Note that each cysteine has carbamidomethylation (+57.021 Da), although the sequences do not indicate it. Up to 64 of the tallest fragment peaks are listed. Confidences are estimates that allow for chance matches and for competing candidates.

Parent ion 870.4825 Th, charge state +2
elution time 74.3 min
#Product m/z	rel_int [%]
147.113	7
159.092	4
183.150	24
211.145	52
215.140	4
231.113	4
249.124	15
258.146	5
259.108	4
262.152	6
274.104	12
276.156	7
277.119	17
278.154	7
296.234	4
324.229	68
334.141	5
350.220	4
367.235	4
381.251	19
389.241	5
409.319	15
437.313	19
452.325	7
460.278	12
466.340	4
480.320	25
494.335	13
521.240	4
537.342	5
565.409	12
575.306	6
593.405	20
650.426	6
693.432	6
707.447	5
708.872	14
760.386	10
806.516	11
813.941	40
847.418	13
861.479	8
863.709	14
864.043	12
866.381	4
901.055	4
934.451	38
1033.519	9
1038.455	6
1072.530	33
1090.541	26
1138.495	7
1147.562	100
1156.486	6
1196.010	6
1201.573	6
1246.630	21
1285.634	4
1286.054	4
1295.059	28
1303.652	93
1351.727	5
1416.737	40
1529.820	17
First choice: IPIIGVGGVSSGQDALEK (secure, 99%)
PTMs: none
Calculated mass: 1738.9465 Da
Backbone bonds with an ion: 16 of 17
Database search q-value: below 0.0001
Protein match: Dihydroorotate dehydrogenase (quinone), mitochondrial (Dhodh, G3HAH3)
Species: Cricetulus griseus
Neutral mass: 1738.950 Da
Fragment assignments:
y12+ 1147.562
y14+ 1303.652
b3+ 324.229
b2+ 211.145
y15+ 1416.737
y17++ 813.941
y9+ 934.451
y11-H2O+ 1072.530
y11+ 1090.541
int PIIGV 480.320
a2+ 183.150
y13+ 1246.630
b6+ 593.405
b4+ 437.313
int PIIG 381.251
y16+ 1529.820
a4+ 409.319
y15++ 708.872
b5+ 494.335
y8+ 847.418
y4+ 460.278
a6+ 565.409
b9+ 806.516
y7+ 760.386
y10+ 1033.519
prec-H2O++ 861.479
y2+ 276.156
y1+ 147.113
y5+ 575.306
b7+ 650.426
y2-H2O+ 258.146
y3+ 389.241
b15+ 1351.727
int PIIGVG 537.342
b8+ 707.447
a5+ 466.340
a3+ 296.234
y14-H2O+ 1285.634

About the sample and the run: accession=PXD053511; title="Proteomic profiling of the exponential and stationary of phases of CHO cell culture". Organism(s): Cricetulus griseus. Proteolysis: trypsin. Spectra were recorded on Orbitrap Eclipse using HCD fragmentation.